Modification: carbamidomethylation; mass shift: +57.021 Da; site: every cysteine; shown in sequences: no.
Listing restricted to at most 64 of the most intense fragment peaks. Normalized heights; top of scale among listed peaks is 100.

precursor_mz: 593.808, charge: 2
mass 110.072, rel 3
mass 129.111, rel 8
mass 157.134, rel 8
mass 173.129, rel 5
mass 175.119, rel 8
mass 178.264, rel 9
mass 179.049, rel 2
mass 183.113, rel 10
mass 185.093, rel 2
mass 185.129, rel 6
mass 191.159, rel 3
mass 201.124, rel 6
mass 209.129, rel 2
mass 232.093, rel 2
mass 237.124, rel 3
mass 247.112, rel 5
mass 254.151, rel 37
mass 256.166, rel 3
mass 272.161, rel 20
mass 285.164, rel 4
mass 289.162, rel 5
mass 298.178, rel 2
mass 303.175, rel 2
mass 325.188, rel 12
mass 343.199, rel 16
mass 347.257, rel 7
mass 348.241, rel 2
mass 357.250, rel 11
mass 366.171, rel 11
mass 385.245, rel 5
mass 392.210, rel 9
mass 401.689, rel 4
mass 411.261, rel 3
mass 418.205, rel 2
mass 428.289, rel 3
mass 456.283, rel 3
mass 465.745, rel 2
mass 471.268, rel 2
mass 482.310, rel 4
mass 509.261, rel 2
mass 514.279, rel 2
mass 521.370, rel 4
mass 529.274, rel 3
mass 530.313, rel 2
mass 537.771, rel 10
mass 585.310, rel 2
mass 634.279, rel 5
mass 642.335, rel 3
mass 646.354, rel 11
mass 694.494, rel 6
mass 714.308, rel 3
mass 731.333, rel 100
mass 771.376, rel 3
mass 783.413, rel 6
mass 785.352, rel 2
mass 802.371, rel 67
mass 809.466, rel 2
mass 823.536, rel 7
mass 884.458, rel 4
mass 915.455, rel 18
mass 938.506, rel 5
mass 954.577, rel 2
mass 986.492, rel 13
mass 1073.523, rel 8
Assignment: LSAIAPSEENR
Assignment confidence: very strong
Alternative assignments: none
Molecular formula: C49H83N15O19; Calculated monoisotopic mass: 1185.5990 Da; Intensity explained: 71%; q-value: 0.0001; Protein: UDP-glucuronic acid epimerase protein (lpsL, Q2K575); Neutral mass: 1185.601 Da; Residues whose order the peaks leave open: S7-E8
What each peak is:
m/z 731.333: y6
m/z 802.371: y7
m/z 254.151: b3-H2O
m/z 272.161: b3
m/z 915.455: y8
m/z 343.199: internal-SAIA
m/z 986.492: y9
m/z 366.171: y6^2+
m/z 357.250: a4
m/z 183.113: b2-H2O
m/z 175.119: y1
m/z 157.134: internal-AI-CO
m/z 1073.523: y10
m/z 185.129: internal-AI
m/z 201.124: b2
m/z 173.129: a2
m/z 634.279: y5
m/z 385.245: b4
m/z 289.162: y2
m/z 401.689: y7^2+
m/z 456.283: b5
m/z 714.308: y6-NH3
m/z 428.289: a5
m/z 256.166: internal-AIA
m/z 418.205: y3
m/z 785.352: y7-NH3
m/z 185.093: internal-PS

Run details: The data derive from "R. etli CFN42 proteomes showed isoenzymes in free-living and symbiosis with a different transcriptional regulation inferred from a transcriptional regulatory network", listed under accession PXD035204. The biological source of the sample is Rhizobium etli CFN 42. Cells lysed in urea/CHAPS, reduced, alkylated with IAA, ethanol-precipitated, lysines chemically acetylated, trypsin-digested, SDC removed; nano-LC-MS/MS on Orbitrap, MaxQuant label-free identification. Sample details: strain: CFN42; material: free-living cells; setting: free-living culture; time: 6 h growth; medium: minimal medium with ammonium chloride and succinate. The protease here was trypsin. Fragmentation by HCD; spectra measured on LTQ.